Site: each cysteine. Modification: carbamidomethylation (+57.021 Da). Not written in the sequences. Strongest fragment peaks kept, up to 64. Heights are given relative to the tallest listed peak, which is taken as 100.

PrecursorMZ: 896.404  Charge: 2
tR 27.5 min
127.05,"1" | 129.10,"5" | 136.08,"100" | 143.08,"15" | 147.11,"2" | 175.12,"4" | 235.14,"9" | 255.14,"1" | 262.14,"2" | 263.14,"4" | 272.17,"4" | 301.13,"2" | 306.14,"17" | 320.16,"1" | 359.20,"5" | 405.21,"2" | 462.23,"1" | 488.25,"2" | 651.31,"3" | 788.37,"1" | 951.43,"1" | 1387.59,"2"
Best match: [+43.0058]-VYVGSEYYHYESPR, 90%
Modified residues: carbamylation on the N-terminus; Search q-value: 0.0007
Peak labels:
immonium Y: 136.08
b1: 143.08
y1: 175.12
int(YV-CO): 235.14
y2-NH3: 255.14
int(YV): 263.14
y2: 272.17
int(YH): 301.13
b2: 306.14
int(YVG): 320.16
y3: 359.20
b3: 405.21
b4: 462.23
y4: 488.25
y5: 651.31
y6: 788.37
y7: 951.43
y11: 1387.59

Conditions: Enzymatic digestion was performed using trypsin. Fragment spectra were generated by HCD and measured on Q Exactive.